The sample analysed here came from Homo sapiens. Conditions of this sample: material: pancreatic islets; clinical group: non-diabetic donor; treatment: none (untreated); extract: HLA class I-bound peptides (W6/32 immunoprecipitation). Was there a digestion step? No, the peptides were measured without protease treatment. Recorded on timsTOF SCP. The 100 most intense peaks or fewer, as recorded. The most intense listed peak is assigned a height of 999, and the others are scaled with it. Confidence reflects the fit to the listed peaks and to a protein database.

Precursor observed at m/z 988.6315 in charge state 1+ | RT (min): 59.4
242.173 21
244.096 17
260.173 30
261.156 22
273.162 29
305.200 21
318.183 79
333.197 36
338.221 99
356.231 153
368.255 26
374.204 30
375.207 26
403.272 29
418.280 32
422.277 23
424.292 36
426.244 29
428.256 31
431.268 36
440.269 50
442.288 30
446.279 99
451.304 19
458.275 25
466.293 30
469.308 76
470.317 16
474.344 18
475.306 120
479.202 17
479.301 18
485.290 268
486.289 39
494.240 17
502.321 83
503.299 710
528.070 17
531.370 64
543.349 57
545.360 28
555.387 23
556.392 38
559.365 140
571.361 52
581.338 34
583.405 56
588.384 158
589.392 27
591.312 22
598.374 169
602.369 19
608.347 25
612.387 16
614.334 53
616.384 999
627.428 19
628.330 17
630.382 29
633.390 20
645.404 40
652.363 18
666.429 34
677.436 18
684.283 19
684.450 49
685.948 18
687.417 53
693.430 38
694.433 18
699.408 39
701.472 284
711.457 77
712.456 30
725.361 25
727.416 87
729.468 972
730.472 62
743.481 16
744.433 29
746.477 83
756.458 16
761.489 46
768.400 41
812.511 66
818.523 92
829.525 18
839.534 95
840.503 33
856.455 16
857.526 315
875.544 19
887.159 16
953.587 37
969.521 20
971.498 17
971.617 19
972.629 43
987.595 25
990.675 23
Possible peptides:
1. GLGKFLIQI	near certain
PTMs: none
Precursor mass error: +12.7 ppm
Bonds covered: 7 of 8
From protein: N-alpha-acetyltransferase 40 (NAA40, Q86UY6)
Protein positions: 150-158
Species: Homo sapiens
Stretches of unproven order: G1-L2
Peak assignments: 261.156 is internal FL, 333.197 is internal GKF, 338.221 is b4-H2O+, 356.231 is b4+, 446.279 is internal LGKF, 469.308 is y4-NH3+, 470.317 is y4-NH3+ isotope, 475.306 is a5+, 485.290 is b5-H2O+, 486.289 is b5-H2O+ isotope, 503.299 is b5+, 588.384 is a6+, 589.392 is a6+ isotope, 598.374 is b6-H2O+, 616.384 is b6+, 701.472 is a7+, 711.457 is b7-H2O+, 712.456 is b7-H2O+ isotope, 729.468 is b7+, 730.472 is b7+ isotope, 761.489 is y6+, 818.523 is y7+, 829.525 is a8+, 840.503 is b8-NH3+, 857.526 is b8+